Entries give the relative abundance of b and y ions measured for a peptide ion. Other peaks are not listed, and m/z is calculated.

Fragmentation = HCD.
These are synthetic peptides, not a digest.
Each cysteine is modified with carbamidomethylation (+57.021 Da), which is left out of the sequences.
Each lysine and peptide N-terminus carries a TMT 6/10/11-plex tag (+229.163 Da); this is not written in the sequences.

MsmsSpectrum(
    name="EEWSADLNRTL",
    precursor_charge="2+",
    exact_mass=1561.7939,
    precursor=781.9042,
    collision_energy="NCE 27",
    MZ=[233.150, 359.213, 389.251, 488.255, 503.294, 616.378, 665.833, 674.335, 716.357, 731.405, 761.367, 802.442, 832.404, 889.474, 947.431, 1060.515, 1075.553, 1174.558, 1204.596],
    h=[7, 23, 4, 33, 6, 100, 52, 12, 23, 7, 10, 4, 9, 11, 82, 7, 15, 4, 7],
    ion=["y2", "b1", "y3", "b2", "y4", "y5", "b9++", "b3", "b10++", "y6", "b4", "y7", "b5", "y8", "b6", "b7", "y9", "b8", "y10"]
)

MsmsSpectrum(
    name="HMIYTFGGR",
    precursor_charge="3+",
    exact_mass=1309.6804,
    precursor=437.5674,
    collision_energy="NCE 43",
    MZ=[175.119, 184.118, 232.140, 249.638, 289.162, 367.229, 436.230, 498.270, 537.278, 611.354, 700.341],
    h=[18, 5, 2, 2, 13, 100, 16, 40, 14, 7, 7],
    ion=["y1", "b1++", "y2", "b2++", "y3", "b1", "y4", "b2", "y5", "b3", "y6"]
)

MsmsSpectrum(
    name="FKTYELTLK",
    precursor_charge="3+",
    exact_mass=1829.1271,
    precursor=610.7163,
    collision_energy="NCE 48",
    MZ=[367.752, 376.276, 377.239, 418.276, 489.360, 499.807, 564.329, 590.407, 620.871, 671.395, 703.492, 727.455, 734.497, 832.534, 835.544, 995.597, 998.608, 1096.645, 1127.650],
    h=[16, 100, 35, 29, 41, 25, 62, 31, 12, 5, 14, 2, 6, 8, 6, 3, 4, 4, 9],
    ion=["b2++", "y1", "b1", "b3++", "y2", "b4++", "b5++", "y3", "b6++", "b7++", "y4", "y8++", "b2", "y5", "b3", "y6", "b4", "y7", "b5"]
)

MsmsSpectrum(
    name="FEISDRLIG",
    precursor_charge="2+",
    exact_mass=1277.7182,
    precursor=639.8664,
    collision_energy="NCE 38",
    MZ=[189.123, 377.239, 458.309, 489.266, 506.281, 545.808, 573.336, 602.350, 619.365, 660.367, 706.397, 773.452, 821.424, 902.494],
    h=[19, 31, 90, 100, 58, 27, 4, 28, 44, 16, 25, 28, 55, 26],
    ion=["y2", "b1", "y4", "b6++", "b2", "b7++", "y5", "b8++", "b3", "y6", "b4", "y7", "b5", "y8"]
)

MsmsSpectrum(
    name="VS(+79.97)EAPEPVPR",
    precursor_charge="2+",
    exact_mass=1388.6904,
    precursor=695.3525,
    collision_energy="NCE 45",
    MZ=[175.119, 272.172, 329.239, 371.240, 468.293, 597.336, 625.280, 694.388, 696.317, 765.425, 894.468, 922.412],
    h=[47, 58, 30, 2, 100, 2, 7, 14, 9, 21, 6, 3],
    ion=["y1", "y2", "b1", "y3", "y4", "y5", "b3", "y6", "b4", "y7", "y8", "b6"]
)

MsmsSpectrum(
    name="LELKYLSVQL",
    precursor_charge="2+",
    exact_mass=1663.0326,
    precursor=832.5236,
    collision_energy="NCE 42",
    MZ=[132.102, 260.160, 343.254, 472.297, 553.355, 585.381, 609.897, 653.413, 702.947, 766.976, 942.639, 1079.666, 1105.702, 1192.750, 1218.786, 1305.818, 1321.793],
    h=[5, 7, 41, 73, 89, 32, 77, 100, 16, 9, 14, 4, 12, 2, 6, 4, 2],
    ion=["y1", "y2", "b1", "b2", "b5++", "b3", "b6++", "b7++", "b8++", "b9++", "b4", "y7", "b5", "y8", "b6", "b7", "y9"]
)

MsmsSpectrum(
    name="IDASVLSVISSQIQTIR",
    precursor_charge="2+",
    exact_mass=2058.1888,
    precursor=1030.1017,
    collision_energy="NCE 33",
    MZ=[175.119, 288.203, 343.254, 389.251, 458.281, 517.309, 529.318, 616.350, 630.393, 715.419, 758.452, 828.503, 845.484, 915.535, 932.516, 1014.603, 1045.600, 1127.687, 1144.668, 1214.719, 1231.700, 1301.751, 1344.785, 1429.810, 1443.853, 1530.885, 1542.894, 1601.922, 1670.953, 1716.949, 1772.000, 1885.084],
    h=[31, 5, 39, 6, 100, 9, 31, 55, 6, 58, 5, 50, 13, 33, 34, 25, 40, 27, 24, 11, 66, 3, 64, 7, 23, 31, 6, 63, 3, 49, 2, 5],
    ion=["y1", "y2", "b1", "y3", "b2", "y4", "b3", "b4", "y5", "b5", "y6", "b6", "y7", "b7", "y8", "b8", "y9", "b9", "y10", "b10", "y11", "b11", "y12", "b12", "y13", "y14", "b13", "y15", "b14", "y16", "b15", "b16"]
)

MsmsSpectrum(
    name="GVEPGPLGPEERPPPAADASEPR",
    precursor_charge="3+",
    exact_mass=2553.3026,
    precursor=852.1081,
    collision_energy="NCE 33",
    MZ=[175.119, 272.172, 287.192, 386.260, 515.303, 554.275, 559.283, 632.326, 669.377, 696.847, 724.391, 879.514, 936.535, 998.521, 1020.511, 1085.032, 1107.543, 1142.076, 1190.603],
    h=[4, 100, 4, 13, 43, 4, 43, 13, 4, 13, 48, 13, 4, 52, 52, 4, 43, 43, 9],
    ion=["y1", "y2", "b1", "b2", "b3", "y11++", "y5", "y12++", "b5", "y13++", "b12++", "b7", "b8", "b18++", "y20++", "y21++", "y11", "b21++", "b22++"]
)